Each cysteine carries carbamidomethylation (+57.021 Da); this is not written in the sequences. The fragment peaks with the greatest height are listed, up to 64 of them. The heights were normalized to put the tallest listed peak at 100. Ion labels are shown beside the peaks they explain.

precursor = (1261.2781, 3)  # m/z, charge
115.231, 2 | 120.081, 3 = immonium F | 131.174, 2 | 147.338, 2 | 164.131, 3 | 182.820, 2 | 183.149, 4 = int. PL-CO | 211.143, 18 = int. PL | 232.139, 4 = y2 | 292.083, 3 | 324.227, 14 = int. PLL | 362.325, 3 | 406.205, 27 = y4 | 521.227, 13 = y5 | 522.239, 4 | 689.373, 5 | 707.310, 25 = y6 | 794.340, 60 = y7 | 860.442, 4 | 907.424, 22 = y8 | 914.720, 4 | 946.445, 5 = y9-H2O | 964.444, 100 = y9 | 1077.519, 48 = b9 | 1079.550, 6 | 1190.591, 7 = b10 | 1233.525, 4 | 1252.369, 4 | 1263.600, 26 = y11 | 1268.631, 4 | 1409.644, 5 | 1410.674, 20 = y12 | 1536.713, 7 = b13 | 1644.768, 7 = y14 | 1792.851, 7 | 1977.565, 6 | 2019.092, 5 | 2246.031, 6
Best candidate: IDSLEEKDFLMSQPLLMFSFFWLGLSWDSSGR
Match probability: 0.90
Runners-up: none close
PTMs: none
Elemental formula: C176H257N39O50S2
Source protein: C-type lectin domain family 12 member B (CLEC12B, Q2HXU8)
Residues: 182-213
Organism: Homo sapiens

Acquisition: The specimen is from Homo sapiens. The protease used was trypsin. How were the ions fragmented? By HCD.